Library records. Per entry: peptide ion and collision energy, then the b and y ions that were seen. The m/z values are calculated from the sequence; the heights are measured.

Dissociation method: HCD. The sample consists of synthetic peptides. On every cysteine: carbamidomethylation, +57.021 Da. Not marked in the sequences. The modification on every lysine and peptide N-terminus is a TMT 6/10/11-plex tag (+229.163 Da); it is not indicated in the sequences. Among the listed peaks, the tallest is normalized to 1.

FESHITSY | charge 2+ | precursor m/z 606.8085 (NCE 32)
<peaks>
mz: 182.081 I: 0.14 ann: y1
mz: 269.113 I: 0.15 ann: y2
mz: 365.690 I: 0.86 ann: b4^2
mz: 370.161 I: 0.05 ann: y3
mz: 377.239 I: 0.03 ann: b1
mz: 422.232 I: 0.17 ann: b5^2
mz: 472.756 I: 0.33 ann: b6^2
mz: 506.281 I: 0.13 ann: b2
mz: 516.272 I: 0.15 ann: b7^2
mz: 593.313 I: 0.49 ann: b3
mz: 730.372 I: 1.00 ann: b4
mz: 843.456 I: 0.16 ann: b5
mz: 944.504 I: 0.03 ann: b6
</peaks>

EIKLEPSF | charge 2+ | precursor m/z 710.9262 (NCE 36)
<peaks>
mz: 166.086 I: 0.02 ann: y1
mz: 253.118 I: 0.07 ann: y2
mz: 350.171 I: 0.15 ann: y3
mz: 359.213 I: 0.16 ann: b1
mz: 471.823 I: 0.20 ann: b4^2
mz: 472.297 I: 0.09 ann: b2
mz: 536.344 I: 1.00 ann: b5^2
mz: 584.871 I: 0.11 ann: b6^2
mz: 628.387 I: 0.17 ann: b7^2
mz: 829.555 I: 0.12 ann: b3
mz: 942.639 I: 0.08 ann: b4
mz: 949.556 I: 0.06 ann: y6
mz: 1062.640 I: 0.08 ann: y7
mz: 1071.681 I: 0.19 ann: b5
</peaks>

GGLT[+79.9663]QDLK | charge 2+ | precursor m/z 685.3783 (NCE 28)
<peaks>
mz: 287.192 I: 0.09 ann: b1
mz: 344.213 I: 0.13 ann: b2
mz: 376.276 I: 0.48 ann: y1
mz: 457.297 I: 0.23 ann: b3
mz: 489.360 I: 1.00 ann: y2
mz: 604.387 I: 0.16 ann: y3
mz: 638.311 I: 0.09 ann: b4
mz: 732.445 I: 0.51 ann: y4
mz: 881.397 I: 0.25 ann: b6
mz: 913.459 I: 0.03 ann: y5
</peaks>

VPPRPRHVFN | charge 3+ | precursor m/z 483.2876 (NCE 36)
<peaks>
mz: 133.061 I: 0.32 ann: y1
mz: 280.129 I: 0.29 ann: y2
mz: 329.239 I: 1.00 ann: b1
mz: 340.226 I: 0.61 ann: b4^2
mz: 426.291 I: 0.05 ann: b2
mz: 466.803 I: 0.37 ann: b6^2
mz: 516.257 I: 0.11 ann: y4
mz: 535.333 I: 0.16 ann: b7^2
mz: 560.312 I: 0.66 ann: y9^2
mz: 584.867 I: 0.08 ann: b8^2
mz: 769.410 I: 0.34 ann: y6
</peaks>

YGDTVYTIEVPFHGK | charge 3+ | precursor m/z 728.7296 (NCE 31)
<peaks>
mz: 285.682 I: 0.75 ann: y3^2
mz: 359.216 I: 0.13 ann: y4^2
mz: 376.276 I: 0.12 ann: y1
mz: 393.234 I: 0.03 ann: b1
mz: 407.742 I: 1.00 ann: y5^2
mz: 433.297 I: 0.66 ann: y2
mz: 457.276 I: 0.30 ann: y6^2
mz: 521.798 I: 0.03 ann: y7^2
mz: 565.282 I: 0.14 ann: b3
mz: 570.356 I: 0.36 ann: y3
mz: 578.340 I: 0.02 ann: y8^2
mz: 628.864 I: 0.02 ann: y9^2
mz: 666.330 I: 0.11 ann: b4
mz: 710.395 I: 0.02 ann: y10^2
mz: 717.424 I: 0.15 ann: y4
mz: 765.398 I: 0.39 ann: b5
mz: 814.477 I: 0.98 ann: y5
mz: 913.546 I: 0.07 ann: y6
mz: 928.461 I: 0.18 ann: b6
mz: 1029.509 I: 0.19 ann: b7
mz: 1042.588 I: 0.04 ann: y7
mz: 1142.593 I: 0.06 ann: b8
mz: 1155.672 I: 0.01 ann: y8
mz: 1256.720 I: 0.01 ann: y9
mz: 1271.636 I: 0.19 ann: b9
mz: 1370.704 I: 0.07 ann: b10
</peaks>

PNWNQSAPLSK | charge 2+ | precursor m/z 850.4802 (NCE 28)
<peaks>
mz: 376.276 I: 0.36 ann: y1
mz: 441.266 I: 0.21 ann: b2
mz: 463.308 I: 0.31 ann: y2
mz: 627.345 I: 0.20 ann: b3
mz: 673.445 I: 1.00 ann: y4
mz: 741.388 I: 0.23 ann: b4
mz: 744.482 I: 0.23 ann: y5
mz: 831.514 I: 0.33 ann: y6
mz: 869.447 I: 0.26 ann: b5
mz: 956.479 I: 0.20 ann: b6
mz: 959.572 I: 0.11 ann: y7
mz: 1027.516 I: 0.49 ann: b7
mz: 1073.615 I: 0.16 ann: y8
mz: 1237.653 I: 0.06 ann: b9
mz: 1259.695 I: 0.07 ann: y9
mz: 1324.685 I: 0.07 ann: b10
</peaks>

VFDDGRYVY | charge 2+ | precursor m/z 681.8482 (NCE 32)
<peaks>
mz: 182.081 I: 0.06 ann: y1
mz: 281.150 I: 0.06 ann: y2
mz: 329.239 I: 0.31 ann: b1
mz: 460.245 I: 0.35 ann: b6^2
mz: 476.307 I: 0.18 ann: b2
mz: 517.733 I: 0.04 ann: y8^2
mz: 541.777 I: 0.16 ann: b7^2
mz: 591.334 I: 0.80 ann: b3
mz: 600.314 I: 0.71 ann: y4
mz: 657.336 I: 1.00 ann: y5
mz: 706.361 I: 0.72 ann: b4
mz: 763.382 I: 0.05 ann: b5
mz: 772.362 I: 0.94 ann: y6
mz: 887.389 I: 0.29 ann: y7
mz: 1034.458 I: 0.44 ann: y8
</peaks>